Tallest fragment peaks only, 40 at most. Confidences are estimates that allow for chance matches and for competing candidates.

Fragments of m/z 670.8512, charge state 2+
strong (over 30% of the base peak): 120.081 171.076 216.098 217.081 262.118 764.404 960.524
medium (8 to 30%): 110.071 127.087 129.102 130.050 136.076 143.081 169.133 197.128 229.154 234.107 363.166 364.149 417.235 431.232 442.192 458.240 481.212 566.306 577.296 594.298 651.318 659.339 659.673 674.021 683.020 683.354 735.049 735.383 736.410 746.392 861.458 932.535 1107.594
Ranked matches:
#1 GGQTHLGLPVFNT (0.99)
Calculated mass: 1339.6884 Da | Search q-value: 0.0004 | Termini: one end was not made by the enzyme | Order not shown by the fragments: G1-H5, N12-T13
Matched peaks: 234.107: y2; 577.296: y5; 481.212: b5; 594.298: b6; 651.318: b7; 764.404: b8; 861.458: b9; 431.232: b9++; 960.524: b10; 1107.594: b11; 216.098: y2-H2O; 217.081: y2-NH3; 363.166: y3-H2O; 364.149: y3-NH3; 746.392: b8-H2O; 566.306: a6; 736.410: a8; 932.535: a10; 169.133: int(PV-CO); 197.128: int(PV); 262.118: int(FN); 458.240: int(PVFN); 110.071: Imm-H; 120.081: Imm-F

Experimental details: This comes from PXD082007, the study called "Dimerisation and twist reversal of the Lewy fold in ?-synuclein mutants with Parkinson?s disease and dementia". Sample: Homo sapiens. Sarkosyl-insoluble pellets dissolved in hexafluoroisopropanol, dried, reduced/alkylated in urea, digested with Lys-C then trypsin, desalted on C18/Poros R3 stage tips; label-free LC-MS/MS on Q Exactive Plus Orbitrap. Peptides were produced with trypsin as the protease. The technique used to fragment the peptides was HCD.